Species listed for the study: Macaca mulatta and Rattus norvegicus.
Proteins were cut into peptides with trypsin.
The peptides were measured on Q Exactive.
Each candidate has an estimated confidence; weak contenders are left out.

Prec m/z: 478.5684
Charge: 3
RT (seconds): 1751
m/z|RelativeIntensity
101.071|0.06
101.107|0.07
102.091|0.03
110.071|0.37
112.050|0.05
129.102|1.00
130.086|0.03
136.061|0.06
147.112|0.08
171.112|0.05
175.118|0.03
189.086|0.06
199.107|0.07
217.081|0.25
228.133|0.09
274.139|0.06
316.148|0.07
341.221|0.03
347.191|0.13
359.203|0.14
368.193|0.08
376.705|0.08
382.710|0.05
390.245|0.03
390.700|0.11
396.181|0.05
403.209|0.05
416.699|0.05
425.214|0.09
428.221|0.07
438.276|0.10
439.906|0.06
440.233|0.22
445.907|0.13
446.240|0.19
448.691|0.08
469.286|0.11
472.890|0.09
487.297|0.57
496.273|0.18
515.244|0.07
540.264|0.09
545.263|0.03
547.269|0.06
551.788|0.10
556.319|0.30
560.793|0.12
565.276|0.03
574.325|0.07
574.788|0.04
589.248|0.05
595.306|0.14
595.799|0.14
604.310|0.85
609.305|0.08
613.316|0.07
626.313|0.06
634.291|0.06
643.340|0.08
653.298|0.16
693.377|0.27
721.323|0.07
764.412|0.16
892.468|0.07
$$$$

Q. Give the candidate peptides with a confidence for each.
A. KSEVQAHS(ph)PSRK, 0.99

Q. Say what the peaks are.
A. {"Imm-Q": 101.071, "a1": 101.107, "Imm-H": 110.071, "y1-H2O": 129.102, "y1-NH3": 130.086, "y1": 147.112, "int SE-CO": 189.086, "b2-NH3": 199.107, "int SE": 217.081, "int VQ": 228.133, "int SEV": 316.148, "y6-H3PO4++": 347.191, "y7-H3PO4++": 382.710, "y3": 390.245, "b7++": 390.700, "y6++": 396.181, "b8-H3PO4++": 425.214, "parent-H3PO4+++": 445.907, "parent-H3PO4+++ iso1": 446.240, "y4-H2O": 469.286, "parent-NH3+++": 472.890, "y4": 487.297, "y9-H3PO4++": 496.273, "y9++": 545.263, "y5-H3PO4": 556.319, "y10-H3PO4++": 560.793, "b11-H3PO4++": 595.306, "y11-H3PO4++": 604.310, "b6-NH3": 626.313, "b6": 643.340, "y11++": 653.298, "y6-H3PO4": 693.377, "y7-H3PO4": 764.412, "y8-H3PO4": 892.468}